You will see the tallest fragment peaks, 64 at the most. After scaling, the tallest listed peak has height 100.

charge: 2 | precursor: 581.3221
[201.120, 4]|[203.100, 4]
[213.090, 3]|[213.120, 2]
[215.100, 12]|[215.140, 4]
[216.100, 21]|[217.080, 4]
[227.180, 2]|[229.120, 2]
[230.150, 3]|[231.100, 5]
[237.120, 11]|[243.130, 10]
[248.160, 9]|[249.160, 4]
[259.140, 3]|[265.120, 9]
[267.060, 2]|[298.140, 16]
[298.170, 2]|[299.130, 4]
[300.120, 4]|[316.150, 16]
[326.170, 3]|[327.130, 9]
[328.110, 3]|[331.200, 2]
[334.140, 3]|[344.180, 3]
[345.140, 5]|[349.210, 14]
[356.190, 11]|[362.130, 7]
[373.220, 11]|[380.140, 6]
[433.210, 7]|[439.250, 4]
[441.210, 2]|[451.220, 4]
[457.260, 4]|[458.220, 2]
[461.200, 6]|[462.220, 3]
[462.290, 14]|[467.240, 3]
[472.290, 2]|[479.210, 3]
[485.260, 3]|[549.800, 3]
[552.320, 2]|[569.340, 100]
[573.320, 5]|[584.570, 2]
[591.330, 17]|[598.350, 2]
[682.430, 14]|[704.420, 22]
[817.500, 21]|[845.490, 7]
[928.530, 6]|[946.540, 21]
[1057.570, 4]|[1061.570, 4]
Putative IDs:
- NTELLELTTK, confident, 99%
Modifications: none | Mass error: +0.7 ppm | Backbone bonds with an ion: 7 of 9 | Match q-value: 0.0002 | Neutral mass: 1160.630 Da | Residues whose order the peaks leave open: N1-T2, T9-K10
Annotation: b2 216.10, y2-H2O 230.15, y2 248.16, internal TEL-H2O 326.17, b3-H2O 327.13, b3-NH3 328.11, y3-H2O 331.20, internal TEL 344.18, b3 345.14, y3 349.21, b4 458.22, y4 462.29, internal ELLE 485.26, y5-H2O 573.32, y5 591.33, y6 704.42, y7 817.50, y8-H2O 928.53, y8 946.54

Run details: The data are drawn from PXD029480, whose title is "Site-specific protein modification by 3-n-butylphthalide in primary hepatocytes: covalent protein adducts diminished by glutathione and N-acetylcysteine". Origin (species): Rattus norvegicus. Proteolytic enzyme: trypsin. Spectra were acquired on Q Exactive HF-X.